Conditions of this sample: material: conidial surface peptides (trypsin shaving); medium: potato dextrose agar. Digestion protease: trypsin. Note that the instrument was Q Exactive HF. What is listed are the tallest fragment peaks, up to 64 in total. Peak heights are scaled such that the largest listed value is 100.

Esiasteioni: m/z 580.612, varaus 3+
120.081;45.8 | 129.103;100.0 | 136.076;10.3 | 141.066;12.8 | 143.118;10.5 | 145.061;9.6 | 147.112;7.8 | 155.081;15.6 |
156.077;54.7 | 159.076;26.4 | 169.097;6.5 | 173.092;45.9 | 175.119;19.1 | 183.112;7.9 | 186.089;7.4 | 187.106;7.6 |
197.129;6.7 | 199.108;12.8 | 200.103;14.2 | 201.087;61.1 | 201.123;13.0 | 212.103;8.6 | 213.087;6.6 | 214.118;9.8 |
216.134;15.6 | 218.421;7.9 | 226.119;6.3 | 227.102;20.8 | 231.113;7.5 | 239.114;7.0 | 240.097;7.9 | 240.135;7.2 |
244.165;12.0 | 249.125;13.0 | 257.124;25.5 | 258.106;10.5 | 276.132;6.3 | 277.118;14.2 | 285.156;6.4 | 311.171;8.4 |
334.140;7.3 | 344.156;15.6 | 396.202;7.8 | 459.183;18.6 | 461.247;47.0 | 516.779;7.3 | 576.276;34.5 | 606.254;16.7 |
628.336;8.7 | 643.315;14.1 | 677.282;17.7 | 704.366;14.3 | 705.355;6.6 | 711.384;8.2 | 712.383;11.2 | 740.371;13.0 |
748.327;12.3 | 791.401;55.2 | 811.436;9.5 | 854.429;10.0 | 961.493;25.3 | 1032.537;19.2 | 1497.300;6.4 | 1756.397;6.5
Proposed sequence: SGTGEFEAGISKDGQTR [very high]
Modifications: none | Molecular formula: C71H114N22O29 | Monoisotopic mass: 1738.8122 Da | Explained intensity: 29% | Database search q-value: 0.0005 | Specificity: one end was not made by the enzyme
Identified fragments: [(120.081, "imm. F"), (145.061, "b2"), (175.119, "y1"), (240.097, "internal-EAG-H2O"), (258.106, "internal-EAG"), (334.140, "internal-GEF"), (396.202, "y7 2+"), (461.247, "y4"), (516.779, "y10 2+"), (576.276, "y5"), (704.366, "y6"), (791.401, "y7"), (961.493, "y9"), (1032.537, "y10")]